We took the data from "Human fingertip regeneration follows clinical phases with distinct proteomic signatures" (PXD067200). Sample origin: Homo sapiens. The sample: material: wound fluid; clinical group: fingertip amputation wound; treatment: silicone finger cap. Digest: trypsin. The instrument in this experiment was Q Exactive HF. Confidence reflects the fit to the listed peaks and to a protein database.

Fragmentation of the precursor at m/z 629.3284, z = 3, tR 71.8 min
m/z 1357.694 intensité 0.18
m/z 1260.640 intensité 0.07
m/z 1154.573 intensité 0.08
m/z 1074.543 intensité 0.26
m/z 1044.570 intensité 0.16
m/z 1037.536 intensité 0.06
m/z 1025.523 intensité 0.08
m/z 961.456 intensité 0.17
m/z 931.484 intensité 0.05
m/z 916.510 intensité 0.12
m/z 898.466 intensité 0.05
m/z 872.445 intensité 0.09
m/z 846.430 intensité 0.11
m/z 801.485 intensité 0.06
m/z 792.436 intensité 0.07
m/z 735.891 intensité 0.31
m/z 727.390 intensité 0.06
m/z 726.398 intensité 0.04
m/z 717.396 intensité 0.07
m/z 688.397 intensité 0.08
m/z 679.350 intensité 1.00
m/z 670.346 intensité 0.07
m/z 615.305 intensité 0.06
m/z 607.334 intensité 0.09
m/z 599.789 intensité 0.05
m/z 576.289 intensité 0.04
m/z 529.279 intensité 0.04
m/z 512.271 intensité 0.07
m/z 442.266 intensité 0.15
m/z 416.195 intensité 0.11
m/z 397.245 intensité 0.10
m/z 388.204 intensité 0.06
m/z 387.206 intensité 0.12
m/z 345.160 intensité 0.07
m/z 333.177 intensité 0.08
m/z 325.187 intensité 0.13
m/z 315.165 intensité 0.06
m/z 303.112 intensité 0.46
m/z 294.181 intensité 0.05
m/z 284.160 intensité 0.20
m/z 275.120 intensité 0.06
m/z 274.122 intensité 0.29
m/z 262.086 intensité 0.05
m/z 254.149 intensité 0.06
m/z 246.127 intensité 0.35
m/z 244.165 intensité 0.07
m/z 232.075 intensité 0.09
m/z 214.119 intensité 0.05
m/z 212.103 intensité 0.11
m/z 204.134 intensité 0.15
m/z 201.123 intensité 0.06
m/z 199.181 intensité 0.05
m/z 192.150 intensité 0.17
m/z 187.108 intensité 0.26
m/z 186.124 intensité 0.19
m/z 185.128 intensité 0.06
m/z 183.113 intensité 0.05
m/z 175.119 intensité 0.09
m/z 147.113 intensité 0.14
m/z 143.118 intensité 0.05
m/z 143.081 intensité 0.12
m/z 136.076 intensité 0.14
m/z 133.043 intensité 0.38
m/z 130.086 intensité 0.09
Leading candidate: AAC[+57.0215]LLPK[+58.0055]LDELRDEGK (more likely than not, 75%) / other (less likely, 25%)
Measured neutral mass: 1884.963 Da
Marked peaks:
| m/z | ion |
|---|---|
| 130.086 | y1-17 |
| 133.043 | immonium C(cam) |
| 143.081 | b2 |
| 147.113 | y1 |
| 186.124 | y2-18 |
| 187.108 | y2-17 |
| 204.134 | y2 |
| 232.075 | internal AC[+57.0215] |
| 246.127 | internal C[+57.0215]L-28 |
| 274.122 | internal C[+57.0215]L |
| 275.120 | a3 |
| 284.160 | internal PK[+58.0055] |
| 303.112 | b3 |
| 315.165 | y3-18 |
| 333.177 | y3 |
| 345.160 | internal AC[+57.0215]L |
| 387.206 | internal C[+57.0215]LL |
| 397.245 | internal LPK[+58.0055] |
| 416.195 | b4 |
| 512.271 | internal PK[+58.0055]LD |
| 529.279 | b5 |
| 576.289 | b10-18(2+) |
| 670.346 | y11-18(2+) |
| 679.350 | y11(2+) |
| 735.891 | y12(2+) |
| 792.436 | y13(2+) |
| 846.430 | y7 |
| 872.445 | y14(2+) |
| 961.456 | y8 |
| 1074.543 | y9 |
| 1260.640 | y10 |
| 1357.694 | y11 |